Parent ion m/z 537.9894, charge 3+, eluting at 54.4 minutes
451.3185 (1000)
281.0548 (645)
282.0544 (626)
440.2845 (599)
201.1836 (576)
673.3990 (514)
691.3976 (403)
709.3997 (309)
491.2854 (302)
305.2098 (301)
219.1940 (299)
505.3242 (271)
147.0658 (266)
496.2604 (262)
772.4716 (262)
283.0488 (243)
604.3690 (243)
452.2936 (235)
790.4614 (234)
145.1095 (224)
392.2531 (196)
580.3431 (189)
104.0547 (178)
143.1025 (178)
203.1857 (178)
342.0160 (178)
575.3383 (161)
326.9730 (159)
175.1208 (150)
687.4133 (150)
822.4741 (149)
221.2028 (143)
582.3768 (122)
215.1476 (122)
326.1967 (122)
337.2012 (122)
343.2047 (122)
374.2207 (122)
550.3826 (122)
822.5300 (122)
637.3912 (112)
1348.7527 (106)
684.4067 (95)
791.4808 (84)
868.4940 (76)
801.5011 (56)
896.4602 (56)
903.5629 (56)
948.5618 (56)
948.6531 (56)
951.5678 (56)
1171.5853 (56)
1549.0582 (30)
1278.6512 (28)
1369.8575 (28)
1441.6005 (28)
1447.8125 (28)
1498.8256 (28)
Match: [+304.2054]-WLSVLEEK[+304.2054] - very high, 99%
PTMs: an iTRAQ 8-plex tag on the N-terminus and an iTRAQ 8-plex tag on K8 | Chemical formula: C61[13C]14H122N16[15N]2O20 | Monoisotopic mass: 1610.9493 Da | Mass error: -1.8 ppm | Share of listed intensity explained: 33% | Source protein: Acetoacetyl-CoA synthetase (AACS, Q86V21) | Protein positions: 384-391 | Neutral mass: 1610.946 Da
Labelled peaks:
451.3185 (1000) (y1)
281.0548 (645) (?)
282.0544 (626) (?)
440.2845 (599) (?)
201.1836 (576) (?)
673.3990 (514) (b3-18)
691.3976 (403) (b3)
709.3997 (309) (y3)
491.2854 (302) (b1)
305.2098 (301) (tag ion)
219.1940 (299) (?)
505.3242 (271) (?)
147.0658 (266) (?)
496.2604 (262) (?)
772.4716 (262) (b4-18)
283.0488 (243) (?)
604.3690 (243) (b2)
452.2936 (235) (?)
790.4614 (234) (b4)
145.1095 (224) (?)
392.2531 (196) (?)
580.3431 (189) (y2)
104.0547 (178) (?)
143.1025 (178) (?)
203.1857 (178) (?)
342.0160 (178) (?)
575.3383 (161) (?)
326.9730 (159) (?)
175.1208 (150) (?)
687.4133 (150) (?)
822.4741 (149) (y4)
221.2028 (143) (?)
582.3768 (122) (?)
215.1476 (122) (?)
326.1967 (122) (?)
337.2012 (122) (?)
343.2047 (122) (?)
374.2207 (122) (?)
550.3826 (122) (?)
822.5300 (122) (?)
637.3912 (112) (?)
1348.7527 (106) (?)
684.4067 (95) (?)
791.4808 (84) (?)
868.4940 (76) (?)
801.5011 (56) (?)
896.4602 (56) (?)
903.5629 (56) (b5)
948.5618 (56) (?)
948.6531 (56) (?)
951.5678 (56) (?)
1171.5853 (56) (?)
1549.0582 (30) (?)
1278.6512 (28) (?)
1369.8575 (28) (?)
1441.6005 (28) (?)
1447.8125 (28) (?)
1498.8256 (28) (?)

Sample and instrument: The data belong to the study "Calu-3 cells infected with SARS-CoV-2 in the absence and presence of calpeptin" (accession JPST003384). Organism: Homo sapiens. Experimental condition: strain: Calu-3; material: cells. Protease used: trypsin. These spectra were measured on TripleTOF 5600.